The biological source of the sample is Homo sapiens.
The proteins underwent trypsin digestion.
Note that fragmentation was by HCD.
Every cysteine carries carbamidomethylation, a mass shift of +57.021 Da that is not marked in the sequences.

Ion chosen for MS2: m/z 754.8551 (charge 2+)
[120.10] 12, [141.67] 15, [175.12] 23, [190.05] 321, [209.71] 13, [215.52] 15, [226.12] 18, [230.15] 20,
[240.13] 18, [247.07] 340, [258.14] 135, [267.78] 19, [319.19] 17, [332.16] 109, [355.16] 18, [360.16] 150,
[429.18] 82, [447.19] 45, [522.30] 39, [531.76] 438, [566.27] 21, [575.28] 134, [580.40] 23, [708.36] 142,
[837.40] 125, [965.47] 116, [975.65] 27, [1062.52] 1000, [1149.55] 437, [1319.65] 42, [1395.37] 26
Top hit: (+42.01)-M(+15.99)GLSPGAEGEYALR
Confidence: very strong, 99%
Formula: C64H101N17O23S; Monoisotopic mass: 1507.6977 Da; Precursor mass error: -1.4 ppm; Intensity explained: 95%; Cleavages seen: 9 of 13; Protein: Phospholipase A and acyltransferase 5 (PLAAT5, Q96KN8); Position in protein: 1-14; Protein's organism: Homo sapiens; Measured neutral mass: 1507.696 Da; Order not shown by the fragments: G6-A7, G9-E10, Y11-L13
Annotated peaks:
175.12 y1+
190.05 b1+
226.12 internal PGA
240.13 internal GLS-H2O
247.07 b2+
258.14 internal GLS
332.16 a3+
355.16 internal PGAE
360.16 b3+
429.18 b4-H2O+
447.19 b4+
522.30 y4+
531.76 y10++
566.27 y11-H2O++
575.28 y11++
708.36 y6+
837.40 y7+
965.47 y9+
1062.52 y10+
1149.55 y11+
1319.65 y13+